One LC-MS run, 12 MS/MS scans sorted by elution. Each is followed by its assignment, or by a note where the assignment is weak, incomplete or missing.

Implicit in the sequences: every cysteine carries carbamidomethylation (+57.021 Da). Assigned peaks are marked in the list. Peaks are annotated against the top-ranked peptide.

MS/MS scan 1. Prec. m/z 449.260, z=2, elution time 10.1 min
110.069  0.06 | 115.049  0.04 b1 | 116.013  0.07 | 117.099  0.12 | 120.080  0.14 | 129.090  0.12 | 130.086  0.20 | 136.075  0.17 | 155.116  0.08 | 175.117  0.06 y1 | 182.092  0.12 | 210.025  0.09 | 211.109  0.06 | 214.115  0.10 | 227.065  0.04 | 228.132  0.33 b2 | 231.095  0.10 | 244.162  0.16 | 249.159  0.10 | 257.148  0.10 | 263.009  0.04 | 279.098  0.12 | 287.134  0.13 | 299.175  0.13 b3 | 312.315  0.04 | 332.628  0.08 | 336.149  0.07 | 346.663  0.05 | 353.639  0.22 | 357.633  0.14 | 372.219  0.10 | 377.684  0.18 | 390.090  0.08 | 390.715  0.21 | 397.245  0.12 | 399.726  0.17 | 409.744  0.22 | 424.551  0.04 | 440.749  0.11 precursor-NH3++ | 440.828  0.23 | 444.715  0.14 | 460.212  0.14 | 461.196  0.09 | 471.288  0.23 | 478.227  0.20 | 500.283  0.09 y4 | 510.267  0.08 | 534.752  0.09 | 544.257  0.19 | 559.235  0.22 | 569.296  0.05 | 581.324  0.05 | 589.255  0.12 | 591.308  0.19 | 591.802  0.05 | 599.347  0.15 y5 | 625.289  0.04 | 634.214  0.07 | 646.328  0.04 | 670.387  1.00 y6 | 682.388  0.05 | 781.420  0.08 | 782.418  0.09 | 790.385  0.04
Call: [+43.0058]-AIAVDPIR
Assignment confidence: less likely
Also possible: [+43.0058]-AIAVDPLR - less likely; VQAQGPGLK - less likely

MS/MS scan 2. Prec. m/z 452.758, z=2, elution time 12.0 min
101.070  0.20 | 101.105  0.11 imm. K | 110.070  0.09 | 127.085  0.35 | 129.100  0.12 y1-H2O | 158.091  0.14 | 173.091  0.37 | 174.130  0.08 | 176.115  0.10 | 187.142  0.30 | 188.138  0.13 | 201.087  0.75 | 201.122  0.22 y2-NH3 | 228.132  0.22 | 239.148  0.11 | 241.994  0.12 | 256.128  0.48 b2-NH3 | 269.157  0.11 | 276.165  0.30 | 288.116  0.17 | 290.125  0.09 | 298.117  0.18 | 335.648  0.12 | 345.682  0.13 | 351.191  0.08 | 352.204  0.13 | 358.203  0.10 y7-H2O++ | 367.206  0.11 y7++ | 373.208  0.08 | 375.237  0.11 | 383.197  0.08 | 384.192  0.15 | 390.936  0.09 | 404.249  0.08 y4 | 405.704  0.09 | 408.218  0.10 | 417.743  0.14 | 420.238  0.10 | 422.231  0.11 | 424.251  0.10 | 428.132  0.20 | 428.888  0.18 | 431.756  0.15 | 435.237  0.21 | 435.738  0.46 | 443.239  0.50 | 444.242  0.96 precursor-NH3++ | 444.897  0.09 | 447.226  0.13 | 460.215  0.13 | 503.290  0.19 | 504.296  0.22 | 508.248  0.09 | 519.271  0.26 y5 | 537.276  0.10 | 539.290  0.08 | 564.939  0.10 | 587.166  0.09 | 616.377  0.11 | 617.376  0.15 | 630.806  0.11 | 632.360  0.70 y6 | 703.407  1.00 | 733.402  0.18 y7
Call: K[+43.0058]TLDSVAK
Assignment confidence: more likely than not
Also possible: [+43.0058]-KTLDSVAK - less likely
Protein: Prelamin-A/C (LMNA, P02545)

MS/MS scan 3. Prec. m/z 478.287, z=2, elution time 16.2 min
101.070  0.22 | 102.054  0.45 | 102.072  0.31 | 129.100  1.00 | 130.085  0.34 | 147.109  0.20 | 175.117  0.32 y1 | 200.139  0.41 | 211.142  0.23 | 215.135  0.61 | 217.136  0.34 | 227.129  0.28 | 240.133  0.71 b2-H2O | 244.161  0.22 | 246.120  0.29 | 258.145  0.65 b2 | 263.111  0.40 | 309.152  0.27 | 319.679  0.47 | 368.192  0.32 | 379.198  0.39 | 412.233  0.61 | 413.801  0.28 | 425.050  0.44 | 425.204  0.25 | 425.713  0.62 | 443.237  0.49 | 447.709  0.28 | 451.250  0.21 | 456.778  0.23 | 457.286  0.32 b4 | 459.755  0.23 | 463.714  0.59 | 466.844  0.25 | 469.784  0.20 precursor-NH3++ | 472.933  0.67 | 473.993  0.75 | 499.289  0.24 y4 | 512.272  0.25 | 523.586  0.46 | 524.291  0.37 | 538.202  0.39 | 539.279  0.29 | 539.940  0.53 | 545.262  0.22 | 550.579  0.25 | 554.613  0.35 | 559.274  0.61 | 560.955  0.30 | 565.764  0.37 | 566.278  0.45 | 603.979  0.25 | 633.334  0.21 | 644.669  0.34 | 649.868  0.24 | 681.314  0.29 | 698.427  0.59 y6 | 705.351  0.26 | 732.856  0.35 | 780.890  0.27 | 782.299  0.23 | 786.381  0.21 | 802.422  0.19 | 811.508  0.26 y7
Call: [+43.0058]-TLAKPNIR
Assignment confidence: less likely
Also possible: -

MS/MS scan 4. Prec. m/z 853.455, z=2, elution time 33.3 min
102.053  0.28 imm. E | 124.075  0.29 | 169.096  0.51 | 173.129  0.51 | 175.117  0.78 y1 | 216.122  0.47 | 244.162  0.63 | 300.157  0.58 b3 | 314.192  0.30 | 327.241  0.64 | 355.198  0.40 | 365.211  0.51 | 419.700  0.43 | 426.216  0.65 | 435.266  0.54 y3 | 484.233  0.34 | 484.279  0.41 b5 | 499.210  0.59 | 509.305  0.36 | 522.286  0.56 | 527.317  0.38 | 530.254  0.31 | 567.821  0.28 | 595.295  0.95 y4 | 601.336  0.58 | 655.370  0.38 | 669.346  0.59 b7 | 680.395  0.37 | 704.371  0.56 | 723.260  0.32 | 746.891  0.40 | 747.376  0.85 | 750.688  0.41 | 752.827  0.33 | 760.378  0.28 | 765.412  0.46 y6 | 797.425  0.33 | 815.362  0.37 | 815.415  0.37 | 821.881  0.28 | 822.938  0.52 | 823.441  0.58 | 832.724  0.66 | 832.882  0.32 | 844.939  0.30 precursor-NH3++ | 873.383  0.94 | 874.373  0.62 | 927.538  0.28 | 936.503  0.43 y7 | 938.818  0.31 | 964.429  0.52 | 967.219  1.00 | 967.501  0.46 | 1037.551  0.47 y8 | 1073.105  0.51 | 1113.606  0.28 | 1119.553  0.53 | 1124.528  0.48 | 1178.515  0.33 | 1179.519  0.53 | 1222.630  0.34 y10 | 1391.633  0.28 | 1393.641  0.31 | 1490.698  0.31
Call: AVELAANTK[+43.0058]GICFIR
Assignment confidence: highly likely
Also possible: -
Elemental formula: C74H124N22O22S | Theoretical neutral mass: 1704.8981 Da | Protein: Transketolase (TKT, P29401) | Residues whose order the peaks leave open: A1-E3, L4-A5, A6-N7, G10-I11, F13-I14

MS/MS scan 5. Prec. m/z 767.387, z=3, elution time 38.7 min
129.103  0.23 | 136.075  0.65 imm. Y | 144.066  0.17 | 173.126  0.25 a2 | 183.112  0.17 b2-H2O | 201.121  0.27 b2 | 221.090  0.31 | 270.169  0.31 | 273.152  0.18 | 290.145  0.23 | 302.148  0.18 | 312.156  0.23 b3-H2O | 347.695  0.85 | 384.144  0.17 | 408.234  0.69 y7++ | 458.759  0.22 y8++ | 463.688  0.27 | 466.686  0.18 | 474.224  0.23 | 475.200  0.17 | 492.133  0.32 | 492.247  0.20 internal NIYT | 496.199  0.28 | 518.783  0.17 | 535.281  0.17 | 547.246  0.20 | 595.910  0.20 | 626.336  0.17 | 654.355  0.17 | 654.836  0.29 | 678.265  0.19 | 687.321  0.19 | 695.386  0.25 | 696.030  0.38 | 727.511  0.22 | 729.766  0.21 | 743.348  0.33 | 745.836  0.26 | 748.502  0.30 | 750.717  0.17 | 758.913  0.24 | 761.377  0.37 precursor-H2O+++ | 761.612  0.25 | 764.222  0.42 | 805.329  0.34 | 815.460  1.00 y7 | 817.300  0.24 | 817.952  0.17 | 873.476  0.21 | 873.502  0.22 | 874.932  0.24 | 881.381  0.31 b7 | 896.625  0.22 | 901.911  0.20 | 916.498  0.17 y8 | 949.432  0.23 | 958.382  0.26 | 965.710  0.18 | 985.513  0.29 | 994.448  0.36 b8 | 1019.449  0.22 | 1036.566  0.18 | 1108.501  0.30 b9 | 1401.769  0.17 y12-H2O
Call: LSEDCLYLNIYTPADLTKK[+43.0058]
Assignment confidence: less likely
Also possible: LSEDCLYLNIYTPADLTK[+43.0058]K - less likely

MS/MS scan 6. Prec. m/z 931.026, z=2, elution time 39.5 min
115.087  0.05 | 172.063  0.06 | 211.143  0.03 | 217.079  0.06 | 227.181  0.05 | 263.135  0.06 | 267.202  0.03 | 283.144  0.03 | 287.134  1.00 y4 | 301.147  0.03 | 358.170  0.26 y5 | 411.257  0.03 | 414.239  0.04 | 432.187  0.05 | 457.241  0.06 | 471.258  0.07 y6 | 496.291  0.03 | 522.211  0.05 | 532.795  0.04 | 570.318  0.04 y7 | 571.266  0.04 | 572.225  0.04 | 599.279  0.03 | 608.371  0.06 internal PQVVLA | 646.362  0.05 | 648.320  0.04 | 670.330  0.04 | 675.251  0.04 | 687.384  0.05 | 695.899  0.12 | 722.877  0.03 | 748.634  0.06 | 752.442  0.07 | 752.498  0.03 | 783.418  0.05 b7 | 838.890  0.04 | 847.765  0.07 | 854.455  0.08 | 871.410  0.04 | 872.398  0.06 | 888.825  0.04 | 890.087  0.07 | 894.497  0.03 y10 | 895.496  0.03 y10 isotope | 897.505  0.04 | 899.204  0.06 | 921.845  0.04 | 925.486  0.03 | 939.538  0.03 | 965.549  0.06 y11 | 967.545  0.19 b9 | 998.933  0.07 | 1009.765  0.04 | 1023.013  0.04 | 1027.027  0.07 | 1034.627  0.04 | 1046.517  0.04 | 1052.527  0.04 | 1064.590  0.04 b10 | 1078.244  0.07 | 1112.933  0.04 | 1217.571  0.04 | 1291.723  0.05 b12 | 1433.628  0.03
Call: LLAEQEVLAPQVVLAPGGG
Assignment confidence: highly likely
Also possible: -
Elemental formula: C84H141N21O26 | Theoretical neutral mass: 1860.0357 Da | Protein: Lysosomal alpha-mannosidase (MAN2B1, O00754) | Residues whose order the peaks leave open: L1-V7, Q11-V12, P16-G19

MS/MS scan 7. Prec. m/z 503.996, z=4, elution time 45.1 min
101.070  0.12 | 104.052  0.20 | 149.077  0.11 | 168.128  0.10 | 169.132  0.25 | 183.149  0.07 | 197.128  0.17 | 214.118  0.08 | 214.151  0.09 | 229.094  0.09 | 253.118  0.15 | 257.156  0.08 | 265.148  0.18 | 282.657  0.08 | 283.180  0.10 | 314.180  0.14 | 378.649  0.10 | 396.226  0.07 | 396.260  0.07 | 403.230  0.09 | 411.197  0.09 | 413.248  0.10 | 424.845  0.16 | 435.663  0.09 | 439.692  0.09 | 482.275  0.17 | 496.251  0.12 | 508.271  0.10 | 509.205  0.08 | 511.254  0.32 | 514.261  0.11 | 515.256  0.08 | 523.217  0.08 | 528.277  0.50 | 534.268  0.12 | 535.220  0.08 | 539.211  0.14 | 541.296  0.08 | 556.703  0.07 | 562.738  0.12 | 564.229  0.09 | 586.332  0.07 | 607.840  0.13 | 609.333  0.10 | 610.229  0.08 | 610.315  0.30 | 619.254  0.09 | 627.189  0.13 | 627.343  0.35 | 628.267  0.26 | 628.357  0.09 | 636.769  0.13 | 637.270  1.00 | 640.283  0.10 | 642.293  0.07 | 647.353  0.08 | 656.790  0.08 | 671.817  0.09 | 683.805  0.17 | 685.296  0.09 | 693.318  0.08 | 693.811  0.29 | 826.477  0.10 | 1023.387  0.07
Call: unknown

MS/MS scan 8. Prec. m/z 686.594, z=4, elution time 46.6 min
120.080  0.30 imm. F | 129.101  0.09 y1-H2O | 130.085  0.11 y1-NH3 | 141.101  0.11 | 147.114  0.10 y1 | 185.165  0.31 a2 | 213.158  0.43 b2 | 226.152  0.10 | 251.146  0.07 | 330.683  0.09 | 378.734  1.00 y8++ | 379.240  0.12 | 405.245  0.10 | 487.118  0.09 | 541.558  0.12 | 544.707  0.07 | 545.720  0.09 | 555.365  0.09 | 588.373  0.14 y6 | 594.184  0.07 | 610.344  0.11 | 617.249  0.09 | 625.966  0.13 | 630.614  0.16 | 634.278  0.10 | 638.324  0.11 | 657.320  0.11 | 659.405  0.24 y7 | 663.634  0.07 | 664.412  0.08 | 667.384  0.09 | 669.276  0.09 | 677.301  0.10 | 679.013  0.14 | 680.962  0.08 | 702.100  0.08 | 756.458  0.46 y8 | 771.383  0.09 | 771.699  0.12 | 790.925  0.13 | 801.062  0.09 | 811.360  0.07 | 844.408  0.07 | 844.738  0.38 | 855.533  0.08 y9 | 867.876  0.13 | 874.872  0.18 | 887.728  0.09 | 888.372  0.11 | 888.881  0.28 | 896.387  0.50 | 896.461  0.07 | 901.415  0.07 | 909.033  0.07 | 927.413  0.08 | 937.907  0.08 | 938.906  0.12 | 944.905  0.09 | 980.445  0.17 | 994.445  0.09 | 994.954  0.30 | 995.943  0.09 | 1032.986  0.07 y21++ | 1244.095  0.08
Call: IVGYFVSGCDPSIMGIGPVPAISGALK and a potassium ion in place of a proton (+37.956 Da), position not fixed by the fragments
Assignment confidence: about even
Also possible: -

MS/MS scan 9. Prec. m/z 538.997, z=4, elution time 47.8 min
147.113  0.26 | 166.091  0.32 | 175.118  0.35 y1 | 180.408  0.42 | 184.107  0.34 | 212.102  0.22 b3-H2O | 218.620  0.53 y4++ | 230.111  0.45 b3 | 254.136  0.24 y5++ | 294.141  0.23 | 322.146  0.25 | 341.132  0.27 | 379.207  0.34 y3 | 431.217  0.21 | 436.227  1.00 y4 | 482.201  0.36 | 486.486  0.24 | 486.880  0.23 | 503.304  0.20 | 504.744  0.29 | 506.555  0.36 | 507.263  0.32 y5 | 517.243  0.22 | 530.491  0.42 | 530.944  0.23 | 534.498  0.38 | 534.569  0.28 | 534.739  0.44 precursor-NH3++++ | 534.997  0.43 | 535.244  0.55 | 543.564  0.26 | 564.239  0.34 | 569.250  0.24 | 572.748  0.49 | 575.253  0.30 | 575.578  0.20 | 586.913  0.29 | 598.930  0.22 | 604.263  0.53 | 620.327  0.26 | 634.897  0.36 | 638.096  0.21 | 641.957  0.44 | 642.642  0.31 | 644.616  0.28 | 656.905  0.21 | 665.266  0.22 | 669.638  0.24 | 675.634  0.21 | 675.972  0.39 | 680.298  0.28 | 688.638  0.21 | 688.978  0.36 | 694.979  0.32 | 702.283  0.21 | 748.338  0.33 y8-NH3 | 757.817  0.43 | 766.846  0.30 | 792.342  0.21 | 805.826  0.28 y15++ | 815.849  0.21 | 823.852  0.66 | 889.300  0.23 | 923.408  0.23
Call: AGTLSITEFADMLSGNAGGFR with a calcium ion in place of two protons (+37.947 Da); the site is not settled
Assignment confidence: about even
Also possible: -

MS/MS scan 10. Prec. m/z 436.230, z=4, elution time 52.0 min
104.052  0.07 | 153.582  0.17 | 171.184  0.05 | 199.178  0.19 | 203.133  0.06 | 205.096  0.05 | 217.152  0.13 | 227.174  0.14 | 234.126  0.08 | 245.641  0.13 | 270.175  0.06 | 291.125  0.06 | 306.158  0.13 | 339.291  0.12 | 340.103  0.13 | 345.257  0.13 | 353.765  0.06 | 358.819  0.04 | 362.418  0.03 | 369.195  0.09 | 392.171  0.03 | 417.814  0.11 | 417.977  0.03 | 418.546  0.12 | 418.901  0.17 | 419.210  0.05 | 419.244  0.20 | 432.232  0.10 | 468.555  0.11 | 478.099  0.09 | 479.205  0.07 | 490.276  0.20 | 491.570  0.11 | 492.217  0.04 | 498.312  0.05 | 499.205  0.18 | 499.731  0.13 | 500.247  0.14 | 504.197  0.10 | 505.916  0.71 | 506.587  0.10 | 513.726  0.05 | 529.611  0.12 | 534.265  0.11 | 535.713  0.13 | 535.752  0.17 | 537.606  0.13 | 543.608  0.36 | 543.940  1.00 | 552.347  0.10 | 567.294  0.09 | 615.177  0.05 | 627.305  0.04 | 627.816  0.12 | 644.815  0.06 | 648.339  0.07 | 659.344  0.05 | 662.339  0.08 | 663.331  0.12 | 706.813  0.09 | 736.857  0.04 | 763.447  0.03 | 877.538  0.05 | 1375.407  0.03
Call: not identified

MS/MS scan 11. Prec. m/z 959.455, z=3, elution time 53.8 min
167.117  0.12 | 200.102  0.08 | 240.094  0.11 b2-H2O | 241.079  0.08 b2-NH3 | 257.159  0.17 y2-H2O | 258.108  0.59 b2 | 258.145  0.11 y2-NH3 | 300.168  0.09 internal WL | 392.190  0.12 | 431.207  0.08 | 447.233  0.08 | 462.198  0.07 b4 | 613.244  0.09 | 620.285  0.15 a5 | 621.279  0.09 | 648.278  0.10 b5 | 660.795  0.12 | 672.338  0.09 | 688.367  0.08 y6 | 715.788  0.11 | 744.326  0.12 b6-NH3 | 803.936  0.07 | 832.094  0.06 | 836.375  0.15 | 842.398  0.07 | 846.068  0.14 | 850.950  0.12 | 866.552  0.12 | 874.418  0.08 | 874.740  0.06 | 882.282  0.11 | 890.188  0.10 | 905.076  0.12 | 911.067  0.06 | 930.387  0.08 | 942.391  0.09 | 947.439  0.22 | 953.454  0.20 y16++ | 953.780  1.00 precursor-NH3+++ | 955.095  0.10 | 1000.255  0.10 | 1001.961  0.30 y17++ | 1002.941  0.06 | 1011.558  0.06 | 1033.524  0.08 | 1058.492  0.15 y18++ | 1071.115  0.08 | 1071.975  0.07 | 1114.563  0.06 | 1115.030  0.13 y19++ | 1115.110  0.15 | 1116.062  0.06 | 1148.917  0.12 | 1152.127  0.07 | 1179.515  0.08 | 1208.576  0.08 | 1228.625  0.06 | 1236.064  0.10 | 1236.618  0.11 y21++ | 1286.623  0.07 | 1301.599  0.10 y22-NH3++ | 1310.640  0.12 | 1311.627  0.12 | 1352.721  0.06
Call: QEFGWLIPMQLM[+15.9949]SYPLSEGQLDQK plus a sodium ion in place of a proton (+21.982 Da), site not determined
Assignment confidence: less likely
Also possible: QEFGWLIPM[+15.9949]QLMSYPLSEGQLDQK, carrying a sodium ion in place of a proton (+21.982 Da) at an undetermined site - less likely

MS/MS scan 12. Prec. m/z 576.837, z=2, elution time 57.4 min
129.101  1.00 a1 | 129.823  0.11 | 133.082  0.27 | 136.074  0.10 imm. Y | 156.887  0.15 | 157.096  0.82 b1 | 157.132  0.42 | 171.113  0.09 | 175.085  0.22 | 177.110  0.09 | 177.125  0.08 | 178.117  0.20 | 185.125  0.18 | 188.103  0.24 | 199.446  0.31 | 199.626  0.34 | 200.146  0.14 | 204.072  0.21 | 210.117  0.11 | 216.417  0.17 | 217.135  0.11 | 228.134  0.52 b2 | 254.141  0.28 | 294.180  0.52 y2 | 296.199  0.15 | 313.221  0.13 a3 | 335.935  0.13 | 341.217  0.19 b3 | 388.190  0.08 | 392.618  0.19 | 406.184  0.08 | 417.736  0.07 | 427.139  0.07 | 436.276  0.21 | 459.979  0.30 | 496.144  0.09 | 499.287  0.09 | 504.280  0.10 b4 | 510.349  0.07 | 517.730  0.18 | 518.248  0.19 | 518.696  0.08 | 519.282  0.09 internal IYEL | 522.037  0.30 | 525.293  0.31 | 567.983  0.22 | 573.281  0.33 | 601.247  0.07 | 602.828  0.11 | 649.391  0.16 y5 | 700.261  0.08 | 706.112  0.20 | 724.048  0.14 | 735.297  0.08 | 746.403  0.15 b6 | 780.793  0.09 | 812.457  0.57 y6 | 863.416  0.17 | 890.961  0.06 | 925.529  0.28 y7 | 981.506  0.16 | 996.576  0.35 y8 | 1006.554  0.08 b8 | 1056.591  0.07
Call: [+43.0058]-IAIYELLFK
Assignment confidence: highly likely
Also possible: -
Elemental formula: C57H89N11O14 | Theoretical neutral mass: 1151.6590 Da | Protein: Small ribosomal subunit protein eS10 (RPS10, P46783) | Residues whose order the peaks leave open: E5-L6

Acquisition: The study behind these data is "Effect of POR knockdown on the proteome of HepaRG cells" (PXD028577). The biological material was derived from Homo sapiens. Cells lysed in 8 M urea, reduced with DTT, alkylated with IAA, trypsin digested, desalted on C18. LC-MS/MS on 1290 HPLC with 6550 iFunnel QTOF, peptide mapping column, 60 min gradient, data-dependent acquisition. Sample details: strain: HepaRG; material: differentiated HepaRG cells. The peptides result from digestion with trypsin. Source instrument: 6550 iFunnel Q-TOF LC/MS.